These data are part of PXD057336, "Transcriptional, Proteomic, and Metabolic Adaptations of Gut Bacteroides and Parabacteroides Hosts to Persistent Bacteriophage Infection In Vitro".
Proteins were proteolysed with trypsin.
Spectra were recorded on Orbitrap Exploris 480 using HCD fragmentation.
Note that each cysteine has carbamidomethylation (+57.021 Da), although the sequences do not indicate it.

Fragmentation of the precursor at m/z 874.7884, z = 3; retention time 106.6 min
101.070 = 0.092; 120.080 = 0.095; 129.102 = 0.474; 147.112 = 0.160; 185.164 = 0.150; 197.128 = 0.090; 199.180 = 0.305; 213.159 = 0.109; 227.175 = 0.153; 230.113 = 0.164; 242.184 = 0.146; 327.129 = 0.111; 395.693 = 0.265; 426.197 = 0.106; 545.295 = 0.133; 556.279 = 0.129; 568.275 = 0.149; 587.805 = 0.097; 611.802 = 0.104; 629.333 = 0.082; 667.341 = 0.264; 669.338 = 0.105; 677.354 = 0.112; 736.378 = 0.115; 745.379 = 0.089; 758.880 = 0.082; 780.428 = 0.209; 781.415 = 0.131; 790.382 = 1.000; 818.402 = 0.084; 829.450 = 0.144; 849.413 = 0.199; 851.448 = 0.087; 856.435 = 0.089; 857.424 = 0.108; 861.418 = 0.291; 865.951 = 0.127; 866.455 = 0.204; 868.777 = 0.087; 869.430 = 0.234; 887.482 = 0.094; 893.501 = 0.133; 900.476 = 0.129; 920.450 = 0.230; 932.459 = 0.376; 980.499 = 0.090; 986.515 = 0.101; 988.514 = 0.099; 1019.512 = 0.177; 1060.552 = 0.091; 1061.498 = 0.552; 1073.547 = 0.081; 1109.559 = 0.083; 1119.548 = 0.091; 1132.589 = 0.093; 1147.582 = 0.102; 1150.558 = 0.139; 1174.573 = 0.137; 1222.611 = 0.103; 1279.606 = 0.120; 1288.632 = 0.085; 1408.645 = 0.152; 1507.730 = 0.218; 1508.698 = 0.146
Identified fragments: [(101.07, "immonium Q"), (120.08, "immonium F"), (199.18, "a2"), (227.18, "b2"), (327.13, "int. PND"), (395.69, "y7++"), (426.20, "int. PNDV"), (568.28, "int. PNDVAA"), (587.81, "y11++"), (790.38, "y7"), (856.44, "y16-H2O++"), (861.42, "y8"), (868.78, "precursor-H2O+++"), (893.50, "b9"), (932.46, "y9"), (1061.50, "y10"), (1174.57, "y11"), (1288.63, "y12")]
Match: LIPNDVAAVLAEQNIEAAPGQFGER
Confidence in the match: 90%
Modified residues: none; Chemical formula: C115H184N32O38; Calculated mass: 2621.3449 Da; Share of listed intensity explained: 39%; Residues the ladder does not order: P3-V9, L10-Q13, P19-R25
Another precursor seems to contribute: IKVEEMVAGDIGCTVK [z=2] - y1 147.11, b2 242.18, b7 829.45, y8 849.41, y9 920.45, y10 1019.51, y11 1150.56, y12 1279.61, y13 1408.65